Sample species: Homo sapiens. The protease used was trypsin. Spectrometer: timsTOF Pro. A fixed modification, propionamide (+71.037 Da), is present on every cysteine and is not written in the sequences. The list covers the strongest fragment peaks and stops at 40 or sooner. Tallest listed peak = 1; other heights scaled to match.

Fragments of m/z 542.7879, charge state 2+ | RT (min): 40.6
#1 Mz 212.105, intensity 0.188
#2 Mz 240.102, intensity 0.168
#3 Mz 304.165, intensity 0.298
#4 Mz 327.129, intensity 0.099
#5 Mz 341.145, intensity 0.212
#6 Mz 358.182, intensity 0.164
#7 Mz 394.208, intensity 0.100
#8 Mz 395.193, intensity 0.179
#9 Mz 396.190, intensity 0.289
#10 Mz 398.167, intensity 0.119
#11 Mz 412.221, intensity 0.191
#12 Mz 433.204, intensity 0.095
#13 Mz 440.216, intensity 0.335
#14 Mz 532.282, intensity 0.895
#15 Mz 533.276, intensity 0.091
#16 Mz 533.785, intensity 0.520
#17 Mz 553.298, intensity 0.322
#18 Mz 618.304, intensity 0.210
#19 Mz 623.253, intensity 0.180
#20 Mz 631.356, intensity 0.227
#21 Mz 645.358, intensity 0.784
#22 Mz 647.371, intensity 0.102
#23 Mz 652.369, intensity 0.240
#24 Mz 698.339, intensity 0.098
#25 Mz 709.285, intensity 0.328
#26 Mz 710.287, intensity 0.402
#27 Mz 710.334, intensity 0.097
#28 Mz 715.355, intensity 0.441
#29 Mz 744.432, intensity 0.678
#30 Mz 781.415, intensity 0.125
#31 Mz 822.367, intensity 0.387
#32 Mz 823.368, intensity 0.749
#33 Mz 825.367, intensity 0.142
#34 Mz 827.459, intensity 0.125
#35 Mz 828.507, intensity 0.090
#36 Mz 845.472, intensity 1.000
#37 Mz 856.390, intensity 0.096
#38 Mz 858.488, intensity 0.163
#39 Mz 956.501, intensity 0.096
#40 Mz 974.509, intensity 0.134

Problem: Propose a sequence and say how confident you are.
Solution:
1. PDNILLDER (prob. 0.90)

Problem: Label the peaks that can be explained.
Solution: {"y2": 304.165, "b3": 327.129, "a4": 412.221, "b4": 440.216, "y4": 532.282, "parent-H2O++": 533.785, "b5": 553.298, "y5": 645.358, "b7": 781.415}

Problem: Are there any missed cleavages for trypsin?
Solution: There are none.

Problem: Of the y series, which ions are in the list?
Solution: y2, y4 and y5.

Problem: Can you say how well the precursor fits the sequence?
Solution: Theoretical m/z 542.7853; mass error +4.8 ppm.